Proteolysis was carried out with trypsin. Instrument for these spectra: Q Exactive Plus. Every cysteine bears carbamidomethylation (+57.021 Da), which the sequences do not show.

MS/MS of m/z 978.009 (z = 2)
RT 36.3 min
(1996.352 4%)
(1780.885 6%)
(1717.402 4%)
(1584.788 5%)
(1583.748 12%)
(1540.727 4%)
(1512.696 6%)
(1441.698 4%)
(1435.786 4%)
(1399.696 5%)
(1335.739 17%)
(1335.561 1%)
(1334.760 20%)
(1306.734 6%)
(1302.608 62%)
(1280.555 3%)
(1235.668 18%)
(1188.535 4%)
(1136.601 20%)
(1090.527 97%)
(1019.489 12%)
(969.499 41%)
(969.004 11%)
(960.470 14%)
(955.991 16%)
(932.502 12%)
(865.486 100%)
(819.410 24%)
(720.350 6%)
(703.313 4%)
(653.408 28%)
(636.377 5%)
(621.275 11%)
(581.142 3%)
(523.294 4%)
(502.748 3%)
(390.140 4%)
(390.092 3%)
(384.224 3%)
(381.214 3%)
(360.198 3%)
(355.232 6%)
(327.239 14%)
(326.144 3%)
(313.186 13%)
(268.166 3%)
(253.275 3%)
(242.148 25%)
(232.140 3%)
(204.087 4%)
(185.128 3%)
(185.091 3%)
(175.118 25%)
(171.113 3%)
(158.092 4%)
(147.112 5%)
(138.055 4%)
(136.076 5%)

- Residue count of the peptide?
  19 amino acid residues.

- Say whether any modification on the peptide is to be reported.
  No modification to report.

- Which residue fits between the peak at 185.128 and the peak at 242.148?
  The gap amounts to 57.020; the matching residue is glycine (G) at residue mass 57.021.

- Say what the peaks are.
  175.118 → y1 +R
232.140 → y2 +G
360.198 → y3 +Q
621.275 → y5 +TC
720.350 → y6 +V
819.410 → y7 +V
1019.489 → y9 +AE
1090.527 → y10 +A
1302.608 → y12 +PD
185.128 → b2 +IA
242.148 → b3 +G
355.232 → b4 +I
653.408 → b7 +AAR
865.486 → b9 +PD
1136.601 → b12 +AAE
1235.668 → b13 +V
1435.786 → b15 +VT
1780.885 → b18 +CQG
158.092 → y1-NH3
703.313 → y6-NH3
1188.535 → y11-NH3
1583.748 → y15-NH3
636.377 → b7-NH3
327.239 → a4
969.004 → prec-H2O^2
969.499 → prec-NH3^2
171.113 → internal-GI
313.186 → internal-AGIA
390.140 → internal-TCQ

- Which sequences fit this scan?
  IAGIAARPDAAEVVTCQGR [0.99]

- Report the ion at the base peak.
  m/z 865.486 is labelled b9, which refers to the first 9 residues (IAGIAARPD), charge 1+.

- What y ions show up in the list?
  y1, y2, y3, y5, y6, y7, y9, y10 and y12.

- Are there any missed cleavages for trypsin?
  No site was missed.